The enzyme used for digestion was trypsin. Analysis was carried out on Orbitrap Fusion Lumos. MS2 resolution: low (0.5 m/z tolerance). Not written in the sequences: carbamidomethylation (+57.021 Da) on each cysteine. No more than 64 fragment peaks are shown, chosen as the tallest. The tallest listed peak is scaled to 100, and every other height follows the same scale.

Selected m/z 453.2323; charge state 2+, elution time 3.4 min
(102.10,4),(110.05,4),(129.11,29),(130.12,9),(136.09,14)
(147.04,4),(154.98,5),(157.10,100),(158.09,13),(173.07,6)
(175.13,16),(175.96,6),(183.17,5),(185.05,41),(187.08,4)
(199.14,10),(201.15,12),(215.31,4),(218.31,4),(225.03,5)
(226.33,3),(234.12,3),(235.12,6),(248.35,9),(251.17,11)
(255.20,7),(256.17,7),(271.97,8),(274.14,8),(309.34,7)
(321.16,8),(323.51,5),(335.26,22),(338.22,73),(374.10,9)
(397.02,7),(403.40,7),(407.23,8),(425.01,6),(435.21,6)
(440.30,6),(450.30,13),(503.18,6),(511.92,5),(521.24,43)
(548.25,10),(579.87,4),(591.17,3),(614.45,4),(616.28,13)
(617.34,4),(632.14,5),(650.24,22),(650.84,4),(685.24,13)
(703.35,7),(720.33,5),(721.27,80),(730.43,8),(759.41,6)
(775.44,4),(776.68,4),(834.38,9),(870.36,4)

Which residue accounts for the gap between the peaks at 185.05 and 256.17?
A gap of 71.12 fits alanine (A), residue mass 71.04.

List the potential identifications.
1. ALAEADSTK (99%)

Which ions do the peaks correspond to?
147.04 (y1), 335.26 (y3), 450.30 (y4), 521.24 (y5), 650.24 (y6), 721.27 (y7), 834.38 (y8), 185.05 (b2), 256.17 (b3), 759.41 (b8), 129.11 (y1-H2O), 503.18 (y5-H2O), 703.35 (y7-H2O), 157.10 (a2)

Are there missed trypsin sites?
None present.

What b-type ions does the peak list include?
b2, b3 and b8.

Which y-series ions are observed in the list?
y1, y3, y4, y5, y6, y7 and y8.

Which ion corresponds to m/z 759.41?
What appears at m/z 759.41 is b8, namely the first 8 residues (ALAEADST), charge 1+.